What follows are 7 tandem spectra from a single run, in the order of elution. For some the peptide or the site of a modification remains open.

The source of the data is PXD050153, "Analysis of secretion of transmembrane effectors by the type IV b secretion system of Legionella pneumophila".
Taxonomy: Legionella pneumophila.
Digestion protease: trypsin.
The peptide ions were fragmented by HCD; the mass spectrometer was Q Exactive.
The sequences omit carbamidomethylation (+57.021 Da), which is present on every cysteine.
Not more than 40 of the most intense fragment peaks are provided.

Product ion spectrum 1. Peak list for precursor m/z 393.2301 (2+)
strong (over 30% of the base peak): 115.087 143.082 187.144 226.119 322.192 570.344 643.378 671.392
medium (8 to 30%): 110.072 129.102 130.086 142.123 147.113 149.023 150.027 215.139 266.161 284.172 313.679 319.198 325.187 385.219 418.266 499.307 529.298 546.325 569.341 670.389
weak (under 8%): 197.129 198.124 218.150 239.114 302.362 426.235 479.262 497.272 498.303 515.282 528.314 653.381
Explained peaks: 147.113 -> y1+ +K, 218.150 -> y2+ +A, 319.198 -> y3+ +T, 418.266 -> y4+ +V, 546.325 -> y5+ +Q, 643.378 -> y6+ +P, 322.192 -> y6++, 143.082 -> b2+ +AA, 129.102 -> y1-H2O+, 130.086 -> y1-NH3+, 528.314 -> y5-H2O+, 529.298 -> y5-NH3+, 313.679 -> y6-NH3++, 115.087 -> a2+, 198.124 -> int. PQ-CO, 226.119 -> int. PQ, 325.187 -> int. PQV, 426.235 -> int. PQVT, 497.272 -> int. PQVTA
Call: AAPQVTAK
Probability correct: 99%
Competing matches: -
Backbone bonds with an ion: 6 of 7 | Protein: Protein HflK (hflK, A0A378K252)

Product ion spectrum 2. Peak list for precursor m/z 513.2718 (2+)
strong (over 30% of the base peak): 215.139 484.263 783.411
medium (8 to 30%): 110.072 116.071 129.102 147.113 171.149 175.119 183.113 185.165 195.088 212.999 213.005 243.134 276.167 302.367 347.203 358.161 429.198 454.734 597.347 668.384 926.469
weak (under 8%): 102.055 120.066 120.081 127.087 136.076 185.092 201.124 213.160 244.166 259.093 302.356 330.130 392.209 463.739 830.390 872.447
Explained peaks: 175.119 -> y1+ +R, 276.167 -> y2+ +T, 347.203 -> y3+ +A, 484.263 -> y4+ +H, 597.347 -> y5+ +L, 668.384 -> y6+ +A, 783.411 -> y7+ +D, 392.209 -> y7++, 926.469 -> y8+ +E[+14.0157], 463.739 -> y8++, 243.134 -> b2+ +VE[+14.0157], 358.161 -> b3+ +D, 429.198 -> b4+ +A, 454.734 -> y8-H2O++, 215.139 -> a2+, 259.093 -> int. E[+14.0157]D, 330.130 -> int. E[+14.0157]DA, 110.072 -> imm. H
Call: VE[+14.0157]DALHATR
Probability correct: 90%
Competing matches: -
Backbone bonds with an ion: 8 of 8

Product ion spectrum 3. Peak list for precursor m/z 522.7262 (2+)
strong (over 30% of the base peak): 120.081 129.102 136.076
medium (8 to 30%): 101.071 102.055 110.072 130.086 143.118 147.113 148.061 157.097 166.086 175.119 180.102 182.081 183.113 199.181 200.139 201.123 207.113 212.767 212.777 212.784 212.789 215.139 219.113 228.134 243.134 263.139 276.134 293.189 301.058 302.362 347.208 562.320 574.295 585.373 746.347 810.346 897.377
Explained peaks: 166.086 -> y1+ +F, 263.139 -> y2+ +P, 810.346 -> y6+, 897.377 -> y7+ +S, 746.347 -> y6-CH4SO+, 207.113 -> a2+, 102.055 -> imm. E, 120.081 -> imm. F
Call: FSDM[+15.9949]ERPF
Probability correct: 75%
Competing matches: -

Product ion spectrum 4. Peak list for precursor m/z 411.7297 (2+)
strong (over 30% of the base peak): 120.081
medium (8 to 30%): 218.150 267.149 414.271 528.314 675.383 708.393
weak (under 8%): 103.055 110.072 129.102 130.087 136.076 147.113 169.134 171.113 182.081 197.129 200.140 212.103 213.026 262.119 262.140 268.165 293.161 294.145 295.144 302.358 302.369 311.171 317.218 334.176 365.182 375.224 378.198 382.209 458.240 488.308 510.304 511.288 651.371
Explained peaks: 147.113 -> y1+ +K, 218.150 -> y2+ +A, 317.218 -> y3+ +V, 414.271 -> y4+ +P, 528.314 -> y5+ +N, 675.383 -> y6+ +F, 295.144 -> b2+ +FF, 129.102 -> y1-H2O+, 130.087 -> y1-NH3+, 200.140 -> y2-H2O+, 511.288 -> y5-NH3+, 267.149 -> a2+, 169.134 -> int. PV-CO, 171.113 -> int. VA, 197.129 -> int. PV, 212.103 -> int. NP, 262.119 -> int. FN, 268.165 -> int. PVA, 311.171 -> int. NPV, 382.209 -> int. NPVA, 458.240 -> int. FNPV, 120.081 -> imm. F
Call: FFNPVAK
Probability correct: 99%
Competing matches: -
Backbone bonds with an ion: 6 of 6

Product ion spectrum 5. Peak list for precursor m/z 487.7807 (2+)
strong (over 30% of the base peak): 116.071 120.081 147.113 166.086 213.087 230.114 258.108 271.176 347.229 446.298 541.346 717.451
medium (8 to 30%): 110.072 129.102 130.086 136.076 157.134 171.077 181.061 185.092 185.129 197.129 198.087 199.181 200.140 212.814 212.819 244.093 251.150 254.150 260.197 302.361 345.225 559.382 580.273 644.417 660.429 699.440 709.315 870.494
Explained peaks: 147.113 -> y1+ +K, 260.197 -> y2+ +L, 347.229 -> y3+ +S, 446.298 -> y4+ +V, 559.382 -> y5+ +I, 660.429 -> y6+ +T, 717.451 -> y7+ +G, 258.108 -> b2+ +NE[+14.0157], 129.102 -> y1-H2O+, 130.086 -> y1-NH3+, 699.440 -> y7-H2O+, 230.114 -> a2+
Call: NE[+14.0157]GTIVSLK
Probability correct: 90%
Competing matches: -
Backbone bonds with an ion: 7 of 8 | Protein: ATP synthase subunit alpha 2 (atpA2, Q5ZR99)

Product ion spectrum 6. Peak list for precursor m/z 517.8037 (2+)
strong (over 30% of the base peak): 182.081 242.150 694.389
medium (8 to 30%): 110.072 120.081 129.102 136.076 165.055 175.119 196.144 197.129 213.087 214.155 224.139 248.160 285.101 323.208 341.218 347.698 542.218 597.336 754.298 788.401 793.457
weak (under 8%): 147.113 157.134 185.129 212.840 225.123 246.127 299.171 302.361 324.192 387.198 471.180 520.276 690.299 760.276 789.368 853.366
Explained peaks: 175.119 -> y1+ +R, 387.198 -> y3+ +PD, 597.336 -> y5+ +PL, 299.171 -> y5++, 694.389 -> y6+ +P, 347.698 -> y6++, 793.457 -> y7+ +V, 242.150 -> b2+ +QL, 341.218 -> b3+ +V, 224.139 -> b2-H2O+, 225.123 -> b2-NH3+, 323.208 -> b3-H2O+, 324.192 -> b3-NH3+, 214.155 -> a2+, 197.129 -> int. VP, 213.087 -> int. PD, 520.276 -> int. PPLPD
Call: QLVPPLPDR
Probability correct: 99%
Competing matches: -
Backbone bonds with an ion: 5 of 8

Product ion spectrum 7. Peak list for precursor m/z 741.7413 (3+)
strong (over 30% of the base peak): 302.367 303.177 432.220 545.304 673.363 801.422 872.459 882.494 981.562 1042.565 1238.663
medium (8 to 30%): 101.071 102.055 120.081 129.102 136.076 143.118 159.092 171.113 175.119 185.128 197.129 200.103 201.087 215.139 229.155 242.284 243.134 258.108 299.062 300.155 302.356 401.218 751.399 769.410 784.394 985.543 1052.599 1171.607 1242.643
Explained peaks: 175.119 -> y1+ +R, 303.177 -> y2+ +Q, 432.220 -> y3+ +E, 545.304 -> y4+ +L, 673.363 -> y5+ +Q, 801.422 -> y6+ +Q, 401.218 -> y6++, 872.459 -> y7+ +A, 985.543 -> y8+ +I, 1042.565 -> y9+ +G, 1171.607 -> y10+ +E, 1242.643 -> y11+ +A, 769.410 -> b7+, 882.494 -> b8+ +L, 981.562 -> b9+ +V, 1052.599 -> b10+ +A, 1238.663 -> b12+ +EG, 784.394 -> y6-NH3+, 751.399 -> b7-H2O+, 143.118 -> int. VA-CO, 171.113 -> int. VA, 185.128 -> int. IA, 197.129 -> int. TL-H2O, 200.103 -> int. AQ, 201.087 -> int. AE, 215.139 -> int. TL, 243.134 -> int. LE, 258.108 -> int. EQ, 300.155 -> int. LDA, 101.071 -> imm. Q, 102.055 -> imm. E
Call: KPE[+14.0157]LDATLVAEGIAQQLEQR
Probability correct: 75%
Competing matches: KPELD[+14.0157]ATLVAEGIAQQLEQR (confidence 10%)
Positional isomers that this scan does not fully resolve.
Protein: Small ribosomal subunit protein uS3 (rpsC, Q5ZYN7)